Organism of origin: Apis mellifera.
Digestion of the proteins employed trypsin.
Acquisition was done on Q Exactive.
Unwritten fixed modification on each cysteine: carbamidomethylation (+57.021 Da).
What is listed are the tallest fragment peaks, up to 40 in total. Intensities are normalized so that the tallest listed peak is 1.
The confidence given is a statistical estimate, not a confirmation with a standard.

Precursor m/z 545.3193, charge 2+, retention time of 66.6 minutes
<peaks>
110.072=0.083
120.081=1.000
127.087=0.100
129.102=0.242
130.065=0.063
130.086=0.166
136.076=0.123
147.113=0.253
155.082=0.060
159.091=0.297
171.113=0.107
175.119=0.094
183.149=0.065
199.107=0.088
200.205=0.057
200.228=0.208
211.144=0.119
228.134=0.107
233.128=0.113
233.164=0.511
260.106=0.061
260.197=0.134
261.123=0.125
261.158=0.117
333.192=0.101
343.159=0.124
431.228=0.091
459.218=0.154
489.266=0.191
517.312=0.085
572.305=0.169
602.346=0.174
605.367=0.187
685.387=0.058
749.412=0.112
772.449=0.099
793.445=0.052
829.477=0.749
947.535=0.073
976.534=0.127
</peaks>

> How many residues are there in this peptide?
A total of 10 residues.

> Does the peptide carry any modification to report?
No modifications to list.

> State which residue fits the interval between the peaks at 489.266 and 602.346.
The two peaks differ by 113.080; this matches leucine or isoleucine (L/I), residue mass 113.084.

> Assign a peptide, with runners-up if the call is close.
{"LFGGLINDIK": "99%"}

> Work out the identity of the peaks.
imm(F): 120.081
y1-H2O: 129.102
y1-NH3: 130.086
y1: 147.113
int. GL: 171.113
int. IN: 228.134
a2: 233.164
y2: 260.197
b2: 261.158
int. IND: 343.159
y4: 489.266
y5: 602.346
y7: 772.449
y8: 829.477
y9: 976.534

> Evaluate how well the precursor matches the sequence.
Computed m/z 545.3188, giving +1.0 ppm error.